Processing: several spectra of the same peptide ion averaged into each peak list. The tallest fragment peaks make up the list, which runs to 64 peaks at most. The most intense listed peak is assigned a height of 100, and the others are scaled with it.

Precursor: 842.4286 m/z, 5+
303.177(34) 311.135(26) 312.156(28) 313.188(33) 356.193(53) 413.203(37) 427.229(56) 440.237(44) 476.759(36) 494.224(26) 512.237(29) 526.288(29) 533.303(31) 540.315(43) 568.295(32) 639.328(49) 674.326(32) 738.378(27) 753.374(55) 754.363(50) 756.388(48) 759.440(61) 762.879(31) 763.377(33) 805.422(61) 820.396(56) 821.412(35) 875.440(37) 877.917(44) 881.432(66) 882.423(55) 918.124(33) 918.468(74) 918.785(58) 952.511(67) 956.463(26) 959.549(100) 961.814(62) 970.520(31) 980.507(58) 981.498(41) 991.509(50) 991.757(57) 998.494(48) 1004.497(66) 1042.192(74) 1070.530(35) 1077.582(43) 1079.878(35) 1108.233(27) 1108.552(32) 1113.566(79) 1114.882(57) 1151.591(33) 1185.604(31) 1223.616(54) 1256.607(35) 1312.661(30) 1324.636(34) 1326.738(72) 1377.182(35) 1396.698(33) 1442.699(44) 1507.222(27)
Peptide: VQQAIDTITLLQMEIEELKEKN(+0.98)N(+0.98)SLSQEVQNAQHQR
Certainty: 95%
Other contenders: n/a
Mods: deamidation on N22 and deamidation on N23
Calculated monoisotopic mass: 4207.1067 Da
Bonds covered: 20 of 35
Protein match: Cell division protein ZapB (zapB, P0AF36)
Stretches of unproven order: V1-Q3, D6-T7, I8-T9, L10-M13, I15-L18, K19-K21, S24-L25, Q27-E28, Q35-R36
Fragment assignments:
y23+++ 918.468
b9-H2O 952.511
y7 881.432
y8 980.507
y14++ 820.396
b4 427.229
y6 753.374
y7 13C 882.423
y31+++ 1223.616
b3 356.193
y13-NH3++ 754.363
y5 639.328
b7 756.388
y3 440.237
y15++ 877.917
b5 540.315
y8 13C 981.498
y10+++ 413.203
y22+++ 875.440
y18++ 1070.530
y23++ 1377.182
y11 1324.636
y2 303.177
y13++ 13C 763.377
y29+++ 1151.591
int. QAI 313.188
y4 568.295
b9 970.520
y13++ 762.879
y22++ 1312.661
b7-H2O 738.378

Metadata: Organism(s): Escherichia coli. Fragmented using HCD.